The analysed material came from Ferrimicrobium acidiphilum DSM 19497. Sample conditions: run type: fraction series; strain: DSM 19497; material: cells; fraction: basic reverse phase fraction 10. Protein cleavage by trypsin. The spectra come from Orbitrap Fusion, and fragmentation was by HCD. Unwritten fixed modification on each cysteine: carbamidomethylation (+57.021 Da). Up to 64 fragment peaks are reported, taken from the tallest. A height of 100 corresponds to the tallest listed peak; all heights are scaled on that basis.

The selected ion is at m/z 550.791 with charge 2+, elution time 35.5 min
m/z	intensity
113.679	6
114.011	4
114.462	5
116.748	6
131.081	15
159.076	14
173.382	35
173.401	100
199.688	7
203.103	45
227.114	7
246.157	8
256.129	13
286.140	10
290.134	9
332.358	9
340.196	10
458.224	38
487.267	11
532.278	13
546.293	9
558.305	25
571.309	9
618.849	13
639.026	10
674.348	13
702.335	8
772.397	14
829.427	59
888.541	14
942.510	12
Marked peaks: 227.114 y2 +AH, 340.196 y3 +L, 487.267 y4 +F, 558.305 y5 +A, 772.397 y7 +DV, 829.427 y8 +G, 942.510 y9 +L, 159.076 b2 +SA, 131.081 a2, 286.140 int. LGD
Best hit: SALGDVAFLAH
Reliability: near certain, 99%
Mods: none | Chemical formula: C50H77N13O15 | Share of listed intensity explained: 32% | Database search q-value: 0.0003 | From protein: ATP synthase epsilon chain (atpC, A0A0D8FWQ8) | Protein positions: 29-39 | Species: Ferrimicrobium acidiphilum